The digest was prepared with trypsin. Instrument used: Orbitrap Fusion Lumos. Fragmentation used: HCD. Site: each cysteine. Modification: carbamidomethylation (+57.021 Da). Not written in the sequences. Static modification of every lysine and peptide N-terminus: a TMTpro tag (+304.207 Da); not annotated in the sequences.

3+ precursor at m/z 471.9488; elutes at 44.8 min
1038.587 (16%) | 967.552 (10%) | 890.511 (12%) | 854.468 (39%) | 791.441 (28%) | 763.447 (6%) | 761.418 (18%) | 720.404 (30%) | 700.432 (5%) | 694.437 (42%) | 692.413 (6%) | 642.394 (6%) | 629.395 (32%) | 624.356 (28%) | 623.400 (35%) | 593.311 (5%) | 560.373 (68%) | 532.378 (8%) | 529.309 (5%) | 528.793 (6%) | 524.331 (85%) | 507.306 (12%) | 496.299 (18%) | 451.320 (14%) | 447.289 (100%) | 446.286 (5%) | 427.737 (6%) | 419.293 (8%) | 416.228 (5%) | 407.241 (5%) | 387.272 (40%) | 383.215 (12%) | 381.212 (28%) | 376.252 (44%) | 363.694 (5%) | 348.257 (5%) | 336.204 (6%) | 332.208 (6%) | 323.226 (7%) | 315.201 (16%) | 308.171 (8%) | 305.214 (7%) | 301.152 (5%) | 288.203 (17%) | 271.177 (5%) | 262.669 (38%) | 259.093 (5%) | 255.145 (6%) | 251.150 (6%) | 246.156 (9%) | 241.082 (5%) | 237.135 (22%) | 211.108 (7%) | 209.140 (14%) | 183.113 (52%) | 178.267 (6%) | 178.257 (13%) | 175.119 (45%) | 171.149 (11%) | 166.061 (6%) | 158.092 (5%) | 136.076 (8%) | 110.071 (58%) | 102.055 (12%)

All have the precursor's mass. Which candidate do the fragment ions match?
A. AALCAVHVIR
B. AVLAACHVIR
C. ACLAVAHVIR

Option A. Series b and y, matched ions: 17 for A, 8 for B and 10 for C.

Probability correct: 99%
Assigned peaks: 175.119 (y1 +R), 288.203 (y2 +I), 387.272 (y3 +V), 524.331 (y4 +H), 262.669 (y4^2+), 623.400 (y5 +V), 694.437 (y6 +A), 854.468 (y7 +C), 427.737 (y7^2+), 967.552 (y8 +L), 1038.587 (y9 +A), 376.252 (b1 +A), 447.289 (b2 +A), 560.373 (b3 +L), 720.404 (b4 +C), 791.441 (b5 +A), 890.511 (b6 +V), 158.092 (y1-NH3), 271.177 (y2-NH3), 507.306 (y4-NH3), 348.257 (a1), 419.293 (a2), 532.378 (a3), 692.413 (a4), 763.447 (a5), 209.140 (internal VH-CO), 237.135 (internal VH), 308.171 (internal AVH), 336.204 (internal VHV), 407.241 (internal AVHV), 110.071 (imm. H), 305.214 (cleaved tag)